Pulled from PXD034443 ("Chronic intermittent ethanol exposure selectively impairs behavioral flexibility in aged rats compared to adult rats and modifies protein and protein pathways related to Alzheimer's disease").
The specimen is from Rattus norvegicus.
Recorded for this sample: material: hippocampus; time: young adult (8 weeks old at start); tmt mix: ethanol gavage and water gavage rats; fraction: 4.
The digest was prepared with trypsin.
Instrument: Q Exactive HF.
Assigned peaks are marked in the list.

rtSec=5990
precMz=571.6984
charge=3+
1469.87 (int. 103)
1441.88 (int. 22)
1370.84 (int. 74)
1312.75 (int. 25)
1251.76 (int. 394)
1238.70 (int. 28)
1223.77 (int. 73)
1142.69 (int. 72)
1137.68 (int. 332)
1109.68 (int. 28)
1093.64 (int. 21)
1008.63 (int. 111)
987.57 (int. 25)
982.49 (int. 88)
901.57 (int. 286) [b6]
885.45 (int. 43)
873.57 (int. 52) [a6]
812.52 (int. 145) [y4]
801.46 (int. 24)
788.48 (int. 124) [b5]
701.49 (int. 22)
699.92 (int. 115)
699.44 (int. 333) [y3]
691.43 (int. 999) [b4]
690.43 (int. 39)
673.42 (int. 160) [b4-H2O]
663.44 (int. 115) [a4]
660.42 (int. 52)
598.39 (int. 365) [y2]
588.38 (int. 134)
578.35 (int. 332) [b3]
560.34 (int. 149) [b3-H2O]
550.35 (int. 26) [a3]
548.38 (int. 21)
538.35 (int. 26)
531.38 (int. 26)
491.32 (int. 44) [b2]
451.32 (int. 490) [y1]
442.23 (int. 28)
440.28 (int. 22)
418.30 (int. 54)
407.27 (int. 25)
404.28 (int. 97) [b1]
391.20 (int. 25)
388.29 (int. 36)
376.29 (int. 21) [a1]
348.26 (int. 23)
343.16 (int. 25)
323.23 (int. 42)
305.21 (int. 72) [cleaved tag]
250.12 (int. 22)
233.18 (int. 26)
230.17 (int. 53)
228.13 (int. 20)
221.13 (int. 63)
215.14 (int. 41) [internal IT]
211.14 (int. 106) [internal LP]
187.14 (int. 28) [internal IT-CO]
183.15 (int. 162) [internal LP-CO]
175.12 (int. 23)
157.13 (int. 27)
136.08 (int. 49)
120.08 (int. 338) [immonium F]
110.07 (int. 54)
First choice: (+304.21)-VSSLPIITFK(+304.21), 99%
Modifications: a TMTpro tag on the N-terminus and a TMTpro tag on K10 | Precursor mass error: +0.0 ppm | Explained intensity: 64% | Bond coverage: 9 of 9 | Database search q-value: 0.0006 | Organism: Rattus norvegicus | Order taken from the database: none